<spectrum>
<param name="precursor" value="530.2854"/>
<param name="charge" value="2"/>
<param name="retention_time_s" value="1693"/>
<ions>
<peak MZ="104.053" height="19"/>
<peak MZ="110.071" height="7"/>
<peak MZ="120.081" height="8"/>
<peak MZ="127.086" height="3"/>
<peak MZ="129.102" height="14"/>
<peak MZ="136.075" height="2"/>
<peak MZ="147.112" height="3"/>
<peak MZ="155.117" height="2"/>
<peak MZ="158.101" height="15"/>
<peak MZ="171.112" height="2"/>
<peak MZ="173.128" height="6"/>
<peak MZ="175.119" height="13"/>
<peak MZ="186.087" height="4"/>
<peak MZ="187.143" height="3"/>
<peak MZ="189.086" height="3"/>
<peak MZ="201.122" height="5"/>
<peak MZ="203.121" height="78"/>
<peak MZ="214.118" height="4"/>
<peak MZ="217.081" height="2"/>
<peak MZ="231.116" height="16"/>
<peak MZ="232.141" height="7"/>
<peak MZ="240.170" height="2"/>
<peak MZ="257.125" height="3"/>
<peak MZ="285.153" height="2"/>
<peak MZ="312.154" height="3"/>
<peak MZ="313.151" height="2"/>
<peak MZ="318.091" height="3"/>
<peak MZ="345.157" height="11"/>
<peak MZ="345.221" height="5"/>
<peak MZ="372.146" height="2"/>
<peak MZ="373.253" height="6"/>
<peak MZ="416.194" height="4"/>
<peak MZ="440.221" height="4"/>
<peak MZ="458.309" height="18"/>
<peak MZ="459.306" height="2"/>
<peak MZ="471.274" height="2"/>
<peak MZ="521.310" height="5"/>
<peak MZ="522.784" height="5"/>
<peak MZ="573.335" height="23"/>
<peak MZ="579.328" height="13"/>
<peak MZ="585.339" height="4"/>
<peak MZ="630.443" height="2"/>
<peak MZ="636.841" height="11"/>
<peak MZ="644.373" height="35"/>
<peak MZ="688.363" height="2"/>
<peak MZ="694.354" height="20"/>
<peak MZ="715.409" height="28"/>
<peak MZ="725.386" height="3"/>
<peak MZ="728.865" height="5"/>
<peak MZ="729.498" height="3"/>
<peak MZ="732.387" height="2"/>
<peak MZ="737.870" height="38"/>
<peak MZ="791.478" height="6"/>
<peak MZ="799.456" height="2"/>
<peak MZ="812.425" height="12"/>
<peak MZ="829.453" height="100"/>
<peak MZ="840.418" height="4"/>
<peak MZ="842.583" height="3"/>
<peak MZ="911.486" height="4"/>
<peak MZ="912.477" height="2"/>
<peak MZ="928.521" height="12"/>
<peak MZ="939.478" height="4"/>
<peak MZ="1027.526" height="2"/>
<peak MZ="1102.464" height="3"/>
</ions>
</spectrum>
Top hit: MVNAADLIGR - confident, 99%
Mods: none
Mass error: +1.9 ppm
Matched intensity: 62%
Cleavages seen: 9 of 9
Source protein: Uncharacterized protein (Amuc_1785, B2UMP7)
Location: 64-73
Taxon: Akkermansia muciniphila
Observed mass: 1058.556 Da
Identified fragments: 104.053 Imm-M, 171.112 internal IG, 175.119 y1+, 186.087 internal NA, 203.121 a2+, 214.118 internal VN, 231.116 b2+, 232.141 y2+, 257.125 internal NAA, 285.153 internal VNA, 345.157 b3+, 345.221 y3+, 416.194 b4+, 458.309 y4+, 573.335 y5+, 644.373 y6+, 715.409 y7+, 812.425 y8-NH3+, 829.453 y8+, 911.486 y9-NH3+, 928.521 y9+

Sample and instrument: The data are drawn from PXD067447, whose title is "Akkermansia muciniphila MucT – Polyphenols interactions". The sample was taken from Akkermansia muciniphila ATCC BAA-835. Conditions of this sample: strain: MucT (ATCC BAA-835); material: cells; medium: basal medium; treatment: vehicle control; time: 12 h. Enzymatic digestion was performed using trypsin. Fragmentation by HCD; spectra measured on Orbitrap Exploris 480.